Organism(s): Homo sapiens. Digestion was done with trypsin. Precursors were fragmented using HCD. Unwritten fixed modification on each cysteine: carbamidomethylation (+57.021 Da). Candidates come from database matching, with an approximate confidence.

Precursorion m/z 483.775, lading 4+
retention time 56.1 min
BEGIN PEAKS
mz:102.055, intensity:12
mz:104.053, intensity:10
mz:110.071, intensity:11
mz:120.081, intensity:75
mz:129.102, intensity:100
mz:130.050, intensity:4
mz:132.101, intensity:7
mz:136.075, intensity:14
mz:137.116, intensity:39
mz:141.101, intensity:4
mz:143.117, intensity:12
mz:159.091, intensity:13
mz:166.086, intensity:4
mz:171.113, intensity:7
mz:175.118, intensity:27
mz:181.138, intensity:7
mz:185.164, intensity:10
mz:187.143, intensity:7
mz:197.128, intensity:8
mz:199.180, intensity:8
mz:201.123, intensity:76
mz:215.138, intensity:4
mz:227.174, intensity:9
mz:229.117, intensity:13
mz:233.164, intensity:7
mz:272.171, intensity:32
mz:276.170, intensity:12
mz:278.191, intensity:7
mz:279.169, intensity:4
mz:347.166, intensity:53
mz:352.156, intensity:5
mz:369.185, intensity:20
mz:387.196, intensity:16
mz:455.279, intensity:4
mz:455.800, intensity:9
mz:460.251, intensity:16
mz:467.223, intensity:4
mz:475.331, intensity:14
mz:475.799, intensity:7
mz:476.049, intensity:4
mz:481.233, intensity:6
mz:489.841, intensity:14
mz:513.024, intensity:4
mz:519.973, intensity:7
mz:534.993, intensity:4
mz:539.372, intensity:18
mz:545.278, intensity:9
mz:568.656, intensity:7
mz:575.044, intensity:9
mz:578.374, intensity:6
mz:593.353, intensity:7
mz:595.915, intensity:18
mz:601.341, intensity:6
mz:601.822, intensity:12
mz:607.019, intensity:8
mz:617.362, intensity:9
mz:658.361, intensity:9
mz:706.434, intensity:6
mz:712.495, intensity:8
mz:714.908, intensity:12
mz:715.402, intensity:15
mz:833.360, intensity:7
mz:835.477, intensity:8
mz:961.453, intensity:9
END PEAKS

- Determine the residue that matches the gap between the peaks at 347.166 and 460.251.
  Between the peaks lies a gap of 113.085, matching leucine or isoleucine (L/I), for which the residue mass is 113.084.

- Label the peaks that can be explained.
  y_1 +R 175.118 | y_3 +GD 347.166 | y_4 +L 460.251 | y_7 +EDE 833.360 | y_8 +K 961.453 | y_8^2 481.233 | y_9^2 +K 545.278 | y_10^2 +L 601.822 | y_11^2 +I 658.361 | y_12^2 +L 714.908 | y_14^3 +FK 568.656 | b_2 +DL 229.117 | b_5 +FKL 617.362 | a_2 201.123 | imm(E) 102.055 | imm(F) 120.081

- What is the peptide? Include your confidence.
  1. DLFKLILKKEDELGDR (confident)

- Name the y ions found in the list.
  y1, y3, y4, y7, y8, y9, y10, y11, y12 and y14.